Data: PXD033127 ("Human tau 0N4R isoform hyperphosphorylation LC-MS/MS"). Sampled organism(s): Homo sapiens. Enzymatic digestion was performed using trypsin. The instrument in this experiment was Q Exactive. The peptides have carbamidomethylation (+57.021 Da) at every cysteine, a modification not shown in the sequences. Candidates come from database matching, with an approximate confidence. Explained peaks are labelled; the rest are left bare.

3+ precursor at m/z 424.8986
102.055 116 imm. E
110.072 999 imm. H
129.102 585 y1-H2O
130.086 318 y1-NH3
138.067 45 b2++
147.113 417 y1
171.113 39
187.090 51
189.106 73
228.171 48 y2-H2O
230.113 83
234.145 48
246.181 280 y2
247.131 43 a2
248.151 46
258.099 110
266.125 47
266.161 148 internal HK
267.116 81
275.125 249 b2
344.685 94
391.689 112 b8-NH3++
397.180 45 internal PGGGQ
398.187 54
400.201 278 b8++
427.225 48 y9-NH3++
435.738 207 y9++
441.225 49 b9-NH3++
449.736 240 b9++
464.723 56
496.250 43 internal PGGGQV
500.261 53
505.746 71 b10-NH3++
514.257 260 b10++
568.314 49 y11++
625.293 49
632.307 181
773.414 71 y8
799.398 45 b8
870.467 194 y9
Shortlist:
  HHKPGGGQVEVK - 0.99
Mods: none
Formula: C55H89N19O16
Monoisotopic mass: 1271.6735 Da
Precursor mass error: +0.4 ppm
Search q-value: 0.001
Taxon: Homo sapiens
Specificity: one end was not made by the enzyme